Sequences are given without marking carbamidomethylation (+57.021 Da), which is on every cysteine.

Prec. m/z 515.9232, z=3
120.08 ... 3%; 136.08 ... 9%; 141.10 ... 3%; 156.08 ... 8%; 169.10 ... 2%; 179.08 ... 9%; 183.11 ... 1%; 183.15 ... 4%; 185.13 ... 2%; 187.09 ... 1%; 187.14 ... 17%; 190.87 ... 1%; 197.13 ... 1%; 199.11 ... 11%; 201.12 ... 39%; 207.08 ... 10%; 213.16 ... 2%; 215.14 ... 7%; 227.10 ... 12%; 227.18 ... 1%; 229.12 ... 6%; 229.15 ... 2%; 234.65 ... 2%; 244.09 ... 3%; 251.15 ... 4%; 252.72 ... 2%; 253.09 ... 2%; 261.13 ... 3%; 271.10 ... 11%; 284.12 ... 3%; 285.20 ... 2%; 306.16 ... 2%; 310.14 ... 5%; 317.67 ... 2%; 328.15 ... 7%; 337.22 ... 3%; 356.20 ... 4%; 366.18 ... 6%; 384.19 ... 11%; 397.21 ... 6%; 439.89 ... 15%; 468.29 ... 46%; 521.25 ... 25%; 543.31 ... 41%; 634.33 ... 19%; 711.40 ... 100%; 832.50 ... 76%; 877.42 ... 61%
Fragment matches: y1 +H (156.08), y2 +D (271.10), y3 +L (384.19), y4 +H (521.25), y4 2+ (261.13), y5 +L (634.33), y5 2+ (317.67), y7 +NE (877.42), y11 3+ (439.89), b2 +DL (229.12), y2-H2O (253.09), y3-H2O (366.18), a2 (201.12), int. PET-H2O (310.14), int. PET (328.15)
Match: DLPETLNELHLDH [firm, 99%]
PTMs: none | Calculated monoisotopic mass: 1544.7471 Da | Precursor error: +0.4 ppm | Explained intensity: 36% | Backbone bonds with an ion: 7 of 12 | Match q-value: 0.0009 | Protein: Biglycan (BGN, P21810) | Location: 226-238 | Peptide ends: one end was not made by the enzyme

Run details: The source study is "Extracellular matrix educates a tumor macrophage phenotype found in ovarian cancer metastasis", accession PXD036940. The sample was obtained from Homo sapiens. Recorded for this sample: clinical group: ovarian cancer metastasis; extract: ECM enrichment, urea solubilization, trypsin digest. Digestion: trypsin. The mass spectrometer was Q Exactive.